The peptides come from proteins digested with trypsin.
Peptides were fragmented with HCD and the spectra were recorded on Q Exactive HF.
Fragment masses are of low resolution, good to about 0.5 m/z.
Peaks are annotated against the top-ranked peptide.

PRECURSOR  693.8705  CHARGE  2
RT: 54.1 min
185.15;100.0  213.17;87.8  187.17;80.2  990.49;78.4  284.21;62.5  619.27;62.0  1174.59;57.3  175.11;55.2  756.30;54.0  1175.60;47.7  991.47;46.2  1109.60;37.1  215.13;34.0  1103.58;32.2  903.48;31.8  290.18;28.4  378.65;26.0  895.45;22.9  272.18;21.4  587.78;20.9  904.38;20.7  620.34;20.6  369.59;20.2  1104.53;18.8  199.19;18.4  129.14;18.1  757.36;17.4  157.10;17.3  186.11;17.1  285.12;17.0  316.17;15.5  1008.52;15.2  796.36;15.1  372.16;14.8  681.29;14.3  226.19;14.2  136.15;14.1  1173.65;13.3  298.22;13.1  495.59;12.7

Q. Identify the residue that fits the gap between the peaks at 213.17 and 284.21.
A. Difference 71.04, in line with alanine (A) (residue mass 71.04).

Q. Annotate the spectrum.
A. y1 +R 175.11, y2 +D 290.18, y5 +SLE 619.27, y6 +H 756.30, y6^2+ 378.65, y7 +F 903.48, y8 +S 990.49, y9 +L 1103.58, y10 +A 1174.59, y10^2+ 587.78, b2 +LV 213.17, b3 +A 284.21, y1-H2O 157.10, y2-H2O 272.18, a2 185.15, y5 iso1 620.34, y6 iso1 757.36, y7 iso1 904.38, y8 iso1 991.47, y9 iso1 1104.53, y10 iso1 1175.60

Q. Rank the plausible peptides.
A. LVALSFHSLEDR
Reliability: 99%